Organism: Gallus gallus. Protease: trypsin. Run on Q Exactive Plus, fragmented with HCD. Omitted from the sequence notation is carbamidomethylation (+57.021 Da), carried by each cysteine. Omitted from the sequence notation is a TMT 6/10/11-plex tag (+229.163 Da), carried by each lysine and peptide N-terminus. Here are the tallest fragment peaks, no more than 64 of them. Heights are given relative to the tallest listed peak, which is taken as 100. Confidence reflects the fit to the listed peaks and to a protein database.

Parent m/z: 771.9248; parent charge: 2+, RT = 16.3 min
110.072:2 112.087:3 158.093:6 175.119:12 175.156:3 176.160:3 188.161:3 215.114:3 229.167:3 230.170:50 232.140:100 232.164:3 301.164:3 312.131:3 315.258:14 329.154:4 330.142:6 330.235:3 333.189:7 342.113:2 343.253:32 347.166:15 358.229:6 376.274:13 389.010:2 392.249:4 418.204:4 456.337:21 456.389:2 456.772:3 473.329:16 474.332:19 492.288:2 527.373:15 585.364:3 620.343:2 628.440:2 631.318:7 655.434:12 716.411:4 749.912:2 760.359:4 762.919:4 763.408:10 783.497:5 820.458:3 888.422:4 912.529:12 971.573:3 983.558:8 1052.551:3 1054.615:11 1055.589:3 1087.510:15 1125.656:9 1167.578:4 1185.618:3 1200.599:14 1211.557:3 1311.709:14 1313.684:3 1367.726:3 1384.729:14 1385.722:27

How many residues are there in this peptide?
A total of 13 residues.

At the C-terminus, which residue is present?
That is arginine (R).

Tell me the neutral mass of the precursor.
1541.835 Da, from (m/z − 1.00728) × 2.

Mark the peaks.
232.140: y2, 230.170: tag ion, 343.253: b1, 456.337: b2, 347.166: y3, 527.373: b3, 1087.510: y11, 1311.709: b11, 315.258: a1, 1200.599: y12, 175.119: y1, 912.529: b6, 655.434: b4, 1054.615: b8, 763.408: p-NH3++, 1125.656: b9, 983.558: b7, 631.318: y7, 330.142: y3-NH3, 158.093: y1-NH3, 783.497: b5, 888.422: y9, 418.204: y4, 329.154: y3-H2O, 760.359: y8, 762.919: p-H2O++, 112.087: immonium R-NH3, 215.114: y2-NH3

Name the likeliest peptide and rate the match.
LIAQQEAAAAN(deam)GR - secure, 99%

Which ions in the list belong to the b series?
b1, b2, b3, b4, b5, b6, b7, b8, b9 and b11.